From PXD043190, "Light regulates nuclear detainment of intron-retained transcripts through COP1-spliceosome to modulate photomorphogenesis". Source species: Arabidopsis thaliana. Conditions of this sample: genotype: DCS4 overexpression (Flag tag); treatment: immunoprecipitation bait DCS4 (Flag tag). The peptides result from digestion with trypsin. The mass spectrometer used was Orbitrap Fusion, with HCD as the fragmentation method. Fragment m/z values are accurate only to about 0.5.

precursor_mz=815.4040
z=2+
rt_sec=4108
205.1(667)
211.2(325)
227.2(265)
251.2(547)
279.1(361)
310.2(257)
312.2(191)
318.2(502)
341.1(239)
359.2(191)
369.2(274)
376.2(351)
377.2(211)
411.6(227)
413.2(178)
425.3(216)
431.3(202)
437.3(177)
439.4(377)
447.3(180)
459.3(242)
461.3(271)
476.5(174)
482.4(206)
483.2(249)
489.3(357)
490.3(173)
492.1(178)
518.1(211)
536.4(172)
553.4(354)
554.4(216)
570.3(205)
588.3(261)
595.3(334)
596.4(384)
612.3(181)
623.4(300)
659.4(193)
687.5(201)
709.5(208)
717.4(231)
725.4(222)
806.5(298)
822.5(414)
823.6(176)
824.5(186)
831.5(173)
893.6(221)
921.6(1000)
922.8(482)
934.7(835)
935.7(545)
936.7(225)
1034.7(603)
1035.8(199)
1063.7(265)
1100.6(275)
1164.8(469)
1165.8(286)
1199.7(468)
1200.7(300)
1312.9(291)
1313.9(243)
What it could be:
  DYPLVENPDGVLIAD - 99%
Modifications: none
Formula: C73H112N16O26
Precursor error: +0.0 ppm
Share of listed intensity explained: 29%
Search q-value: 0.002
Protein match: Phosphoserine aminotransferase 2, chloroplastic (PSAT2, Q9SHP0)
Protein's organism: Arabidopsis thaliana
Order not shown by the fragments: D1-Y2, P8-G10, A14-D15
What each peak is: 205.1 (y2); 251.2 (a2); 318.2 (y3); 1199.7 (b11); 279.1 (b2); 489.3 (b4); 376.2 (b3); 1200.7 (b11 iso1); 806.5 (prec-H2O^2); 1100.6 (b10); 461.3 (a4); 588.3 (b5); 717.4 (b6); 570.3 (b5-H2O); 431.3 (y4); 413.2 (y4-H2O); 831.5 (b7)